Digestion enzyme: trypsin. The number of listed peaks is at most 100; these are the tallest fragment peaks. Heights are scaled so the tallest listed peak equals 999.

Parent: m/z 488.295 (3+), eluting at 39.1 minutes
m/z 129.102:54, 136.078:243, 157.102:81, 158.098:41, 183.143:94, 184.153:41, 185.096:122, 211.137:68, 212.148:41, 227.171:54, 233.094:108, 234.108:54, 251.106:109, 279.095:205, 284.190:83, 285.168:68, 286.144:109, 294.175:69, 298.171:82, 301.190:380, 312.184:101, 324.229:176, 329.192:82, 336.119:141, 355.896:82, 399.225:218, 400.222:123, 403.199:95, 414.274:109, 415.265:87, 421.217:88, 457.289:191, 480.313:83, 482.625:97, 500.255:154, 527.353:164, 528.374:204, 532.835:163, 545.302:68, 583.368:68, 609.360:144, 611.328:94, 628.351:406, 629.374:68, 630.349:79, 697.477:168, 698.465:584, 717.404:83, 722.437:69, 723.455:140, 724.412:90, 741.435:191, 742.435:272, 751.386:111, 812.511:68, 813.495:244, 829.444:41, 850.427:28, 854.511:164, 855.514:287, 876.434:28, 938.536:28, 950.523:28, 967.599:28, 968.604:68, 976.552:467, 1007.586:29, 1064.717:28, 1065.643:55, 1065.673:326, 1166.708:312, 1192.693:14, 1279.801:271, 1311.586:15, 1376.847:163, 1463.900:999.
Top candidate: SPLTPILLGNPGRK
Chance of being right: 99%
Modifications: none; Molecular formula: C66H115N19O18; Monoisotopic mass: 1461.8667 Da; Cleavages seen: 7 of 13; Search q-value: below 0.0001
Peak identities: y1-H2O 129.102, b3 298.171, b4 399.225, y4 457.289, precursor-NH3 3+ 482.625, y10 2+ 532.835, b6 609.360, y6-NH3 611.328, y6 628.351, b7 722.437, y7-NH3 724.412, y7 741.435, y8 854.511, y9 967.599